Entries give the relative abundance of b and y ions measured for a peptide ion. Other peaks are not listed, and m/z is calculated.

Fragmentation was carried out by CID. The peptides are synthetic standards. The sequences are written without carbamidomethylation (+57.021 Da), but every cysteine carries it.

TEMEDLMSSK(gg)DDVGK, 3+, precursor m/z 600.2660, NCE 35
• 204.134: 3 y2
• 231.098: 17 b2
• 303.203: 5 y3
• 362.138: 2 b3
• 388.201: 2 y6²⁺
• 418.230: 3 y4
• 431.717: 4 y7²⁺
• 475.233: 8 y8²⁺
• 491.181: 2 b4
• 533.257: 4 y5
• 540.753: 4 y9²⁺
• 654.809: 7 y11²⁺
• 691.284: 2 b11²⁺
• 719.292: 22 b6
• 748.798: 3 b12²⁺
• 775.394: 7 y6
• 784.850: 100 y13²⁺
• 798.332: 2 b13²⁺
• 826.843: 1 b14²⁺
• 849.371: 8 y14²⁺
• 850.332: 3 b7
• 862.427: 2 y7
• 949.458: 6 y8
• 1080.499: 1 y9

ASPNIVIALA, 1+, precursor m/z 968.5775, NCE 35
• 483.256: 2 b5
• 582.325: 5 b6
• 695.409: 13 b7
• 766.446: 23 b8
• 810.508: 5 y8
• 879.530: 100 b9
• 897.540: 4 y9

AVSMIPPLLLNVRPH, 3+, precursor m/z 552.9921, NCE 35
• 171.113: 3 b2
• 258.145: 1 b3
• 389.185: 1 b4
• 502.269: 7 b5
• 508.299: 1 y4
• 529.827: 2 y9²⁺
• 578.353: 33 y10²⁺
• 622.342: 1 y5
• 634.896: 17 y11²⁺
• 700.416: 8 y12²⁺
• 735.426: 2 y6
• 743.932: 100 y13²⁺